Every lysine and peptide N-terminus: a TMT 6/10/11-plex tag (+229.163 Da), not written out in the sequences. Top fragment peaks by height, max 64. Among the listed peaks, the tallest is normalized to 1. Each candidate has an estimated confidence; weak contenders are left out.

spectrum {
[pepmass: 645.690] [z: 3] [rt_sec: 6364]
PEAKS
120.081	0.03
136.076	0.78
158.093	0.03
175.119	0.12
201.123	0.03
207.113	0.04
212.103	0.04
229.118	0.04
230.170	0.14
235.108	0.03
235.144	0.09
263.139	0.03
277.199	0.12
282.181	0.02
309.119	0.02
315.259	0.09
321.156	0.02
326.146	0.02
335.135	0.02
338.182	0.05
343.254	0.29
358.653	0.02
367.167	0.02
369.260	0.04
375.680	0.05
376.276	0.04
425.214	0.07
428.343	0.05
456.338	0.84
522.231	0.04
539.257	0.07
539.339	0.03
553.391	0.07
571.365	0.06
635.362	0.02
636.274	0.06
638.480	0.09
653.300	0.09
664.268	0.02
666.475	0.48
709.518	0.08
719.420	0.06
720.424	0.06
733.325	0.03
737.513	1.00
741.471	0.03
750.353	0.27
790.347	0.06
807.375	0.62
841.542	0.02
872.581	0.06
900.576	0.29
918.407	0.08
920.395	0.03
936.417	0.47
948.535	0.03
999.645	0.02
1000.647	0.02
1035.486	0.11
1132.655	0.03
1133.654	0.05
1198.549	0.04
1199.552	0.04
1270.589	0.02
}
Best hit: LLPIAYVEGPNNSYR (prob. 99%)
PTMs: only the fixed ones
Formula: C86[13C]4H140N21[15N]O25
Calculated mass: 1934.0465 Da
Explained intensity: 90%
Backbone bonds with an ion: 14 of 14
Fragment assignments: 136.076 -> imm Y, 158.093 -> y1-NH3, 175.119 -> y1, 201.123 -> int(VE-CO), 207.113 -> int(AY-CO), 212.103 -> int(PN), 229.118 -> int(VE), 230.170 -> tag ion, 235.108 -> int(AY), 235.144 -> int(YV-CO), 263.139 -> int(YV), 282.181 -> int(PIA), 315.259 -> a1, 321.156 -> y2-NH3, 326.146 -> int(PNN), 338.182 -> y2, 343.254 -> b1, 367.167 -> y6-NH3++, 375.680 -> y6++, 425.214 -> y3, 428.343 -> a2, 456.338 -> b2, 522.231 -> y4-NH3, 539.257 -> y4, 553.391 -> b3, 636.274 -> y5-NH3, 638.480 -> a4, 653.300 -> y5, 666.475 -> b4, 709.518 -> a5, 733.325 -> y6-NH3, 737.513 -> b5, 750.353 -> y6, 790.347 -> y7-NH3, 807.375 -> y7, 872.581 -> a6, 900.576 -> b6, 918.407 -> y8-H2O, 936.417 -> y8, 999.645 -> b7, 1000.647 -> b7 M+1, 1035.486 -> y9, 1198.549 -> y10, 1199.552 -> y10 M+1

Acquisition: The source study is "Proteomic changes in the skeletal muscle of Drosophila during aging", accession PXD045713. This sample is of Drosophila melanogaster origin. The sample: run type: fraction series; strain: w1118; material: thorax (skeletal muscle), male; mixed conditions: age 1 week and 8 weeks; fraction: 12. Digestion of the proteins employed trypsin. Fragment spectra were generated by HCD and measured on Orbitrap Fusion.